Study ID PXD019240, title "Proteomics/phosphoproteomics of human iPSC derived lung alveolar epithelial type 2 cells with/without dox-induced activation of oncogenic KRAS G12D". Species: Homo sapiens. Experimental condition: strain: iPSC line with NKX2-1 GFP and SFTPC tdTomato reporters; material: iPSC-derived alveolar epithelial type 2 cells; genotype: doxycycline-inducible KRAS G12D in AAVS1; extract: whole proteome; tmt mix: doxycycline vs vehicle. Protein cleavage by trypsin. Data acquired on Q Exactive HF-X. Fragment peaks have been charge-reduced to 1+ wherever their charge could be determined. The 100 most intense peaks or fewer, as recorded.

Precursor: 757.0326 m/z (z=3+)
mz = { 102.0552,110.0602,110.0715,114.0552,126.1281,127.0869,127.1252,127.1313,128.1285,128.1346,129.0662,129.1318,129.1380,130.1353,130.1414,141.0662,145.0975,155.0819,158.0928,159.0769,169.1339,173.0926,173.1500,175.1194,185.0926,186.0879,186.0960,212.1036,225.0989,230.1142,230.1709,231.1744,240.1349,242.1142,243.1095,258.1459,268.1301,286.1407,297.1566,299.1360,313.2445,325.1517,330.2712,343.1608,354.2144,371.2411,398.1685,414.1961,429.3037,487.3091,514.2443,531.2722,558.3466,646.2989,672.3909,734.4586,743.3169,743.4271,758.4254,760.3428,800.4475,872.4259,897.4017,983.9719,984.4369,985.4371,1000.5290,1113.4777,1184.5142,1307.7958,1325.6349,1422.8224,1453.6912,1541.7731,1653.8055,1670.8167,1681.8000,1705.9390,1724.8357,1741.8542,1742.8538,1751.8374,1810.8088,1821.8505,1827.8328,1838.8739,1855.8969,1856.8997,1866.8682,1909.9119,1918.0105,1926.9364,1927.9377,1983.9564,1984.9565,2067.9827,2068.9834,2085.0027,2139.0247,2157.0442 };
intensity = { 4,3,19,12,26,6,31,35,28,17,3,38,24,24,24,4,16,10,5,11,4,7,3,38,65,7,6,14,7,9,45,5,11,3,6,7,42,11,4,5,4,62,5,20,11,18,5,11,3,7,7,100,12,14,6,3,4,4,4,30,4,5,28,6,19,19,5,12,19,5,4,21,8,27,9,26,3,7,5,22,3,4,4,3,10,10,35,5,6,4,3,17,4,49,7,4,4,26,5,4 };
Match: [Acetyl]-AATGANAEK[TMT6plex]AESHNDC[Carbamidomethyl]PVR
How sure: confident, 99%
Alternatives: -
Theoretical neutral mass: 2268.0756 Da
Intensity explained: 88%
Bond coverage: 17 of 18
Taxon: Homo sapiens
Precursor neutral mass: 2268.076 Da
Annotation: immonium E 102.0552; immonium H 110.0715; b1 114.0552; tag reporter 126.1281; tag reporter 127.1252; tag reporter 127.1313; tag reporter 128.1285; tag reporter 128.1346; internal-GA 129.0662; tag reporter 129.1318; tag reporter 129.1380; tag reporter 130.1353; tag reporter 130.1414; internal-TG-H2O 141.0662; internal-AT-CO 145.0975; internal-AT-H2O 155.0819; y1-NH3 158.0928; internal-TG 159.0769; internal-AT 173.0926; y1 175.1194; b2 185.0926; internal-AN 186.0879; b2 iso1 186.0960; internal-ATG-H2O 212.1036; internal-SH 225.0989; internal-ATG 230.1142; whole tag 230.1709; whole tag iso1 231.1744; internal-GAN 243.1095; a3 258.1459; b3-H2O 268.1301; b3 286.1407; b4-H2O 325.1517; b4 343.1608; y3-NH3 354.2144; y3 371.2411; b5 414.1961; internal-K[TMT6plex]A 429.3037; internal-EK[TMT6plex] 487.3091; y4-NH3 514.2443; y4 531.2722; internal-AEK[TMT6plex] 558.3466; y5 646.2989; internal-NAEK[TMT6plex] 672.3909; y6-NH3 743.3169; y6 760.3428; y7 897.4017; y16-NH3^2+ 983.9719; y8 984.4369; y8 iso1 985.4371; y9 1113.4777; y10 1184.5142; y11 1541.7731; y12 1670.8167; y13-NH3 1724.8357; y13 1741.8542; y13 iso1 1742.8538; y14-NH3 1838.8739; y14 1855.8969; y14 iso1 1856.8997; y15-NH3 1909.9119; y15 1926.9364; y15 iso1 1927.9377; y16 1983.9564; y16 iso1 1984.9565; y17-NH3 2067.9827; y17-NH3 iso1 2068.9834; y17 2085.0027; y18-NH3 2139.0247